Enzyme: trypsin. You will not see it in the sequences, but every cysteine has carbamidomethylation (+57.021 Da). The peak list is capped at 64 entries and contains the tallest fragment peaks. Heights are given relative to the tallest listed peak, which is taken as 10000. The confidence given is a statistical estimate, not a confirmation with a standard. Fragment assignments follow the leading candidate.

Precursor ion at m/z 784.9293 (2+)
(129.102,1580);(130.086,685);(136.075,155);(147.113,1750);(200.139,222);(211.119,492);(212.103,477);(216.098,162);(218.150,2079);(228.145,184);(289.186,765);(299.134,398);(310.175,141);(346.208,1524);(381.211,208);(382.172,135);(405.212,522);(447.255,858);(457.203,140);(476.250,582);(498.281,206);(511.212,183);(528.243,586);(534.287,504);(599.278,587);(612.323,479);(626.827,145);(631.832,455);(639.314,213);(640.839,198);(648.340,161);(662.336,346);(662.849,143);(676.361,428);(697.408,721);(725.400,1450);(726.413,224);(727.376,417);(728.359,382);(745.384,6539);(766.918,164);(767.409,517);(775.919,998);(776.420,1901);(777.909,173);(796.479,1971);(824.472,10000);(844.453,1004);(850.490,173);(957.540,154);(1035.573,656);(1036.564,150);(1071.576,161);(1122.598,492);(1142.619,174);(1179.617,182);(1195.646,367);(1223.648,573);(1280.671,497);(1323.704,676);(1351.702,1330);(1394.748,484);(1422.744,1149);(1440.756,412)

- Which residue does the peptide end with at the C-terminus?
  Residue: lysine (K).

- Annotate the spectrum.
  147.113,y1 +K
218.150,y2 +A
289.186,y3 +A
346.208,y4 +G
447.255,y5 +T
534.287,y6 +S
745.384,y8 +PN
844.453,y9 +V
957.540,y10 +I
1071.576,y11 +N
1142.619,y12 +A
228.145,b2 +AR
498.281,b6
612.323,b7 +N
725.400,b8 +I
824.472,b9 +V
1035.573,b11 +PN
1122.598,b12 +S
1223.648,b13 +T
1280.671,b14 +G
640.839,b14 2+
1351.702,b15 +A
676.361,b15 2+
1422.744,b16 +A
129.102,y1-H2O
130.086,y1-NH3
200.139,y2-H2O
727.376,y8-H2O
728.359,y8-NH3
1195.646,y13-H2O
626.827,y14-H2O 2+
1323.704,y15-H2O
662.849,y15-NH3 2+
211.119,b2-NH3
631.832,b14-H2O 2+
697.408,a8
796.479,a9
1394.748,a16
775.919,p-H2O 2+
776.420,p-NH3 2+
212.103,internal PN
299.134,internal PNS
457.203,internal PNSTG
528.243,internal PNSTGA

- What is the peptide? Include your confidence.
  1. ARAGAANIVPNSTGAAK (99%)

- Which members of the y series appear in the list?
  y1, y2, y3, y4, y5, y6, y8, y9, y10, y11 and y12.

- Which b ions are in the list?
  b2, b6, b7, b8, b9, b11, b12, b13, b14, b15 and b16.